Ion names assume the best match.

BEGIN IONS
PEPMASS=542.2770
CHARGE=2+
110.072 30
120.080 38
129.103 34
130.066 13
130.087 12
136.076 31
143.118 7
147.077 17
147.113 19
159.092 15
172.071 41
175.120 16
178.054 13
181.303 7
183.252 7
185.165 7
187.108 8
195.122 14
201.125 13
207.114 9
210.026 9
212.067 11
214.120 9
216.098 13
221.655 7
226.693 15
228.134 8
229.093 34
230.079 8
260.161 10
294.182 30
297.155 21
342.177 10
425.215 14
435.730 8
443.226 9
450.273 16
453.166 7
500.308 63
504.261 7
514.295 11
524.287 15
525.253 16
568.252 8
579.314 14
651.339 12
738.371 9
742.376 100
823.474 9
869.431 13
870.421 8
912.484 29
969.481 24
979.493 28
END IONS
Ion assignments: 147.113 -> y1, 294.182 -> y2, 450.273 -> y4, 579.314 -> y5, 742.376 -> y6, 912.484 -> y8, 172.071 -> b2, 229.093 -> b3, 342.177 -> b4, 129.103 -> y1-H2O, 130.087 -> y1-NH3, 212.067 -> b3-NH3, 228.134 -> internal GGI, 120.080 -> immonium F, 136.076 -> immonium Y
First choice: NGGIYEGVFK, probability 99%
Mods: none; Share of listed intensity explained: 45%; Bond coverage: 7 of 9; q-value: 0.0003; Protein's organism: Homo sapiens; Precursor neutral mass: 1082.539 Da; Residues the ladder does not order: N1-G2, G7-V8

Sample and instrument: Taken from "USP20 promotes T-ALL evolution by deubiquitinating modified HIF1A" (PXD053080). Sampled organism(s): Homo sapiens. Recorded for this sample: material: cell lysate immunoprecipitate; genotype: USP20-Flag overexpression; treatment: control IgG pull-down. Digestion of the proteins employed trypsin. The mass spectrometer was Orbitrap Exploris 480. Multiply charged fragments may be listed at their singly charged m/z, since the data were charge-deconvoluted.